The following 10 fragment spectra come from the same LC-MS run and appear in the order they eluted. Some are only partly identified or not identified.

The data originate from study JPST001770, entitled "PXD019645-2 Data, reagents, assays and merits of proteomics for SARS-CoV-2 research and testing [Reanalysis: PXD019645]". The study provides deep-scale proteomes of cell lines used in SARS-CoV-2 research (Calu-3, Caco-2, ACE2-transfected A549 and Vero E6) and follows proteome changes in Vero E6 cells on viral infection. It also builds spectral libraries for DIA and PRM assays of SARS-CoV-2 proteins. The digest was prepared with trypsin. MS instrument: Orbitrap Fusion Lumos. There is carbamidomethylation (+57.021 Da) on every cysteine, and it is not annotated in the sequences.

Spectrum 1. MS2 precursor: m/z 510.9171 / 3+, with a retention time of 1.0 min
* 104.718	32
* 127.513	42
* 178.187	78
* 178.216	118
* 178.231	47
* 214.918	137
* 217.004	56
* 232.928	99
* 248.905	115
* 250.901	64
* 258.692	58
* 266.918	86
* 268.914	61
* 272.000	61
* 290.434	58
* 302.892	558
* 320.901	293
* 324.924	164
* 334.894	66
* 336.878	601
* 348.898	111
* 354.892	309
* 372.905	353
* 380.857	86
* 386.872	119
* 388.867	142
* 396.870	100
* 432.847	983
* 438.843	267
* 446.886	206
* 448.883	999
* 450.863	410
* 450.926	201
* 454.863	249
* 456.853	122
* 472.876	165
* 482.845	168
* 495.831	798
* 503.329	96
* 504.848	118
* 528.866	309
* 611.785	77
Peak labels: -
Candidate: no confident match

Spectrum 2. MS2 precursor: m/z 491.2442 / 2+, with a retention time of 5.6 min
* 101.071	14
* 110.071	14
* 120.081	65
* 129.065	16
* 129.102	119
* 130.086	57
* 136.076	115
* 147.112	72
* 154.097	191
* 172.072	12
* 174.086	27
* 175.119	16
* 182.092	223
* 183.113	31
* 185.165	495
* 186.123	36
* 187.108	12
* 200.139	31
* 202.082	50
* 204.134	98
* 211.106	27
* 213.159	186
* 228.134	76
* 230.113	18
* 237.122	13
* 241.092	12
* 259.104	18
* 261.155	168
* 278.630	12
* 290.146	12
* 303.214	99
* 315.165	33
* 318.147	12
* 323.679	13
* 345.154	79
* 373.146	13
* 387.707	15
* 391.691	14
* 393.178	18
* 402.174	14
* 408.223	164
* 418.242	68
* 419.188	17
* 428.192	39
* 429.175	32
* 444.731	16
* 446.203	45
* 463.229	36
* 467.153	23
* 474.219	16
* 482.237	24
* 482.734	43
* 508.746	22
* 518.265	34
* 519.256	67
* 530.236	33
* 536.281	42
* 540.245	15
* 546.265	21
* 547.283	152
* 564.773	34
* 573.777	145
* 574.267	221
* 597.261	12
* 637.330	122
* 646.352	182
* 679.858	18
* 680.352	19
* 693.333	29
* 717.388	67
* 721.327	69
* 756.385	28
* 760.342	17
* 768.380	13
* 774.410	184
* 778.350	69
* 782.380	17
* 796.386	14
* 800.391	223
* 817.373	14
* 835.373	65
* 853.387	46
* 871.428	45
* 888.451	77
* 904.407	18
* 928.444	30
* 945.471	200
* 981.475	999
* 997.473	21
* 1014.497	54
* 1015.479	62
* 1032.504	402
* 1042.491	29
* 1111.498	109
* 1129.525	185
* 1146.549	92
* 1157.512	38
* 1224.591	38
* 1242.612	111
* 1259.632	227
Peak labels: -
Candidate: no reliable match

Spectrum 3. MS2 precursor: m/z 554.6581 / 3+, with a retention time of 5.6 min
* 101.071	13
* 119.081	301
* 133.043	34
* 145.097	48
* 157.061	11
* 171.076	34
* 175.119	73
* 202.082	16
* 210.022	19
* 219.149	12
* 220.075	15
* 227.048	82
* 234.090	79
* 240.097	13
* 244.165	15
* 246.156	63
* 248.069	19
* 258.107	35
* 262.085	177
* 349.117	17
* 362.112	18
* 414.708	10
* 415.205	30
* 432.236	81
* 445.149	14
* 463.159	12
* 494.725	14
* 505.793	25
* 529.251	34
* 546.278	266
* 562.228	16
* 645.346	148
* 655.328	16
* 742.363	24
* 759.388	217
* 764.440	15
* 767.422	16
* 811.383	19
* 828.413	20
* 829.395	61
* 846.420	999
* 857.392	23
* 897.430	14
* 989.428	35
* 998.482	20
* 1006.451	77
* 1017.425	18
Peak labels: -
Candidate: none found

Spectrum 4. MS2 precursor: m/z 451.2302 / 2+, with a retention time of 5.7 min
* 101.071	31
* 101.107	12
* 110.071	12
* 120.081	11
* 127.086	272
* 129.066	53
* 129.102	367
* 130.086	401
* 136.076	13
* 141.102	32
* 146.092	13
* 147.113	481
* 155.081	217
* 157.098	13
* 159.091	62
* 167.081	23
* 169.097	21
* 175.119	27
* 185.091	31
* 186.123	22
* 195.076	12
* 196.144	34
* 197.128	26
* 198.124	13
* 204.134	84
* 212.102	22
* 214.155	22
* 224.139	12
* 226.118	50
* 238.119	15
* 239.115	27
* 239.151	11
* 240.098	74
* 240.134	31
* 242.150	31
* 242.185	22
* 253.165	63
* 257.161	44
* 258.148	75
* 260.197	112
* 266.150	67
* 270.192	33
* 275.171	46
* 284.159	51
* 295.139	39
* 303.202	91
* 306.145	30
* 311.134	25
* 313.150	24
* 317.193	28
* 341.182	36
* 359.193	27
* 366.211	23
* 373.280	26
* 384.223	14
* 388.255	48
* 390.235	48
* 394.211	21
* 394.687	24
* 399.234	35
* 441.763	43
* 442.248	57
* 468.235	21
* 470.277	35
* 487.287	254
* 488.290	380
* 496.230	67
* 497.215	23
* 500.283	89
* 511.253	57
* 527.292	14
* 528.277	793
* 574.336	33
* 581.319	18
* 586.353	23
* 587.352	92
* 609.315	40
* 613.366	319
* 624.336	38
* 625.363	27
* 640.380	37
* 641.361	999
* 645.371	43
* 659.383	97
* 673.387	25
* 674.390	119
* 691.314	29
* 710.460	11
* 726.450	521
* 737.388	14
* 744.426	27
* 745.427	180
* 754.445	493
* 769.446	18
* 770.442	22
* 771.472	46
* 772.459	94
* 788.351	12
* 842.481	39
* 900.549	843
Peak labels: -
Candidate: not identified

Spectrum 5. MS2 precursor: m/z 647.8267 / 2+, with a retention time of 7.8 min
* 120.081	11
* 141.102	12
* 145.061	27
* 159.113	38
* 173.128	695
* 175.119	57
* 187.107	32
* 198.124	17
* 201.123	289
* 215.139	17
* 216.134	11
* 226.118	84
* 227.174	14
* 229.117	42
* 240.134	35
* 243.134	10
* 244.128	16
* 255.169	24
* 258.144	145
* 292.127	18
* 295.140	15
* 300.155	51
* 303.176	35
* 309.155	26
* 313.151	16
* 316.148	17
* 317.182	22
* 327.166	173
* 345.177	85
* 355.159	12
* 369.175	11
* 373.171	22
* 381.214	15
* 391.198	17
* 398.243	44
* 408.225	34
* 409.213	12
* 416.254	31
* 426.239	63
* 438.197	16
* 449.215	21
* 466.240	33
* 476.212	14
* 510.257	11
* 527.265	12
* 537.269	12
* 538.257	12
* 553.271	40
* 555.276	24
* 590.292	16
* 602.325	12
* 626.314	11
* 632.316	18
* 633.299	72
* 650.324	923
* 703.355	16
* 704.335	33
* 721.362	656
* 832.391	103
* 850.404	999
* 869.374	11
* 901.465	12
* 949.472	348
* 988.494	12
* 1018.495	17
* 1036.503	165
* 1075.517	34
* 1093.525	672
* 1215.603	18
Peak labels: -
Candidate: none found

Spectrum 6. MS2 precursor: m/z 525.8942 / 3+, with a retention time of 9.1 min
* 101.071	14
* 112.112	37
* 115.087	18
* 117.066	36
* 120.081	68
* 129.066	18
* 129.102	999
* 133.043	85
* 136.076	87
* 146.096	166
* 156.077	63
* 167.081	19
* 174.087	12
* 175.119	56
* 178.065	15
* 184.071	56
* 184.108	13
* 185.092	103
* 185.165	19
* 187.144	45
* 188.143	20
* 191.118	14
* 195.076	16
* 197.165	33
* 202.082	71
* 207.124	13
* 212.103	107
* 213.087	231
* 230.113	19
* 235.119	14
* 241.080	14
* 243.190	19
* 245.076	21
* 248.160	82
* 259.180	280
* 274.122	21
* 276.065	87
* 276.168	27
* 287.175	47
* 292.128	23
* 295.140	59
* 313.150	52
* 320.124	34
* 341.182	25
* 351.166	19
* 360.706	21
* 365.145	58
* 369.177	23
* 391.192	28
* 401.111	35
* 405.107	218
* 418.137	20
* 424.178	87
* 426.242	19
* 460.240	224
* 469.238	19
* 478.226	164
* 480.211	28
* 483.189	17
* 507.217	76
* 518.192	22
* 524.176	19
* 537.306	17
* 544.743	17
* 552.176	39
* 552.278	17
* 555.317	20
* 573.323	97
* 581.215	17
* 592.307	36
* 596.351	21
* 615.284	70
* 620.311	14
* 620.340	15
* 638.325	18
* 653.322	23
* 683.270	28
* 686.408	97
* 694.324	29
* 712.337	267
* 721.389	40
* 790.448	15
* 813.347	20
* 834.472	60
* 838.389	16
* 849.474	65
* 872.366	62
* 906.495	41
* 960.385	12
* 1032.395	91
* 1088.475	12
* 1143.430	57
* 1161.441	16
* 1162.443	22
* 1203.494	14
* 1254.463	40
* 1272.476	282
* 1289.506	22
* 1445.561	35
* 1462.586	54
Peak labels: -
Candidate: no peptide assigned

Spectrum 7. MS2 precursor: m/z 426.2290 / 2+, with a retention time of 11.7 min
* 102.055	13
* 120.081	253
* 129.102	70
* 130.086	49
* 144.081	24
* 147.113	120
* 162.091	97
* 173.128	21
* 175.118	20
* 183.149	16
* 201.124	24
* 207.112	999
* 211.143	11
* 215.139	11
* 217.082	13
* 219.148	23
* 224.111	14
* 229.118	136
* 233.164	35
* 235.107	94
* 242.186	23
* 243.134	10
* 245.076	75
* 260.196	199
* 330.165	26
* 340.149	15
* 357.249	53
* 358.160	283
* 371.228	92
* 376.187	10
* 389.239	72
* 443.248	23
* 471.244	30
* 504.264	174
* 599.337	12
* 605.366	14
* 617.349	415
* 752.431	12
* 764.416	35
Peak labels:
mz,ion
102.055,imm. E
120.081,imm. F
129.102,y_1-18
130.086,y_1-17
147.113,y_1
201.124,LD-28 internal
207.112,a_2
215.139,EL-28 internal
217.082,DE-28 internal
229.118,LD internal
235.107,b_2
242.186,y_2-18
243.134,EL internal
245.076,DE internal
260.196,y_2
340.149,LDE-18 internal
358.160,LDE internal
371.228,y_3-18
376.187,FLD internal
389.239,y_3
471.244,LDEL internal
504.264,y_4
599.337,y_5-18
617.349,y_5
764.416,y_6
Candidate: SFLDELK 95%
Precursor error: -0.2 ppm
Intensity explained: 89%
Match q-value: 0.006

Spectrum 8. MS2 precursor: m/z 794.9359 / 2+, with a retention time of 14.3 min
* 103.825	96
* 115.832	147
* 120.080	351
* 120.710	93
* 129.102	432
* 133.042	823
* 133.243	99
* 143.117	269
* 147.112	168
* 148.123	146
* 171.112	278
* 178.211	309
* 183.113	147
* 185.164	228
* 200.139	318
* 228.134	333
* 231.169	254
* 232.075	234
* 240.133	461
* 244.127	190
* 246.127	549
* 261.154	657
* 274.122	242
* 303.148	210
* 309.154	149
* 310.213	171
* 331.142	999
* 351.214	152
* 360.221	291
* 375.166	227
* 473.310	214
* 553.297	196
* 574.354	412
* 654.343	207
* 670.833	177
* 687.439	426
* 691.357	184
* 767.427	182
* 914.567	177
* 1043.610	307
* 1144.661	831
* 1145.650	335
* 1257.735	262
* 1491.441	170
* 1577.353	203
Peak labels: -
Candidate: none found

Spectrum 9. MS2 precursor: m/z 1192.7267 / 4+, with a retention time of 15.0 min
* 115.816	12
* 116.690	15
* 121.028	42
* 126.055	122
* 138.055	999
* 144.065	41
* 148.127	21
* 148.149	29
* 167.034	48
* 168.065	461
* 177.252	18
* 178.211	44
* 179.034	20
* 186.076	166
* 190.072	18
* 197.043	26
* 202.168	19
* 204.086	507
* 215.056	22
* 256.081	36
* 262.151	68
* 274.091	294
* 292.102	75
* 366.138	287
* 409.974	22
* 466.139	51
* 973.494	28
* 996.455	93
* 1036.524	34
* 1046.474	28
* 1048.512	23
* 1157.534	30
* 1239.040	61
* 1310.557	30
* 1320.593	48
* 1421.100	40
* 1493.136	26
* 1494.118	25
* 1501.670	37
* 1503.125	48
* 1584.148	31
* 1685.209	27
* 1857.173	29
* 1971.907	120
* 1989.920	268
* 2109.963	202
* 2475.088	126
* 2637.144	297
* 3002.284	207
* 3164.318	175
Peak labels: -
Candidate: none found

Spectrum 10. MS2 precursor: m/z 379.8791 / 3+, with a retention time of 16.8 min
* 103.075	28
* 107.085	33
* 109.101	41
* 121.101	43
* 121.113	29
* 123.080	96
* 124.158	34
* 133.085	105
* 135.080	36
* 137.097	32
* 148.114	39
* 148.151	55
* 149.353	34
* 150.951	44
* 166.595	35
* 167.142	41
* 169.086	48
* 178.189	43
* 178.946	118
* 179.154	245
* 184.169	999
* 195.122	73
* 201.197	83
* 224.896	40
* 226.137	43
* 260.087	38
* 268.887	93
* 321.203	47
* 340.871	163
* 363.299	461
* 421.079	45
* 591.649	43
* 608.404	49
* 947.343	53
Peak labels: -
Candidate: unidentified